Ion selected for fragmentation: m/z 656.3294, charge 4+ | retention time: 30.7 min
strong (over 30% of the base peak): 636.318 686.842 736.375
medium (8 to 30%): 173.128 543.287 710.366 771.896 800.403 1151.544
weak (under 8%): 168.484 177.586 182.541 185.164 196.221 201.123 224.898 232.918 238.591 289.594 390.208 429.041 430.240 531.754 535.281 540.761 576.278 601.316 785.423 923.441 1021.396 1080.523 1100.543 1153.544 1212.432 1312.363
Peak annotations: y3+ +NTR 390.208 | y7++ 430.240 | y9++ +PE 543.287 | y11++ +GE 636.318 | y12++ +T 686.842 | y13++ +V 736.375 | y14++ +A 771.896 | y15++ +G 800.403 | b2+ +TV 201.123 | b7+ 710.366 | b11++ 540.761 | b12+ +A 1151.544 | b12++ 576.278 | b11-H2O++ 531.754 | a2+ 173.128
Assignment: TVAVHMAPDTGAVTGEPEVVRDNTR [fairly high]
Error: +0.7 ppm
Share of listed intensity explained: 77%
Observed mass: 2621.288 Da

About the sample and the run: Species of origin: Mycolicibacterium smegmatis. The sample: material: cells; genotype: wild type (untagged); time: stationary phase (24 h); medium: Middlebrook 7H9 with 0.2% glycerol and 0.05% Tween 80; extract: anti-FLAG immunoprecipitation eluate. The sample was digested using trypsin. Spectra were acquired by HCD fragmentation; the instrument was Orbitrap Fusion Lumos.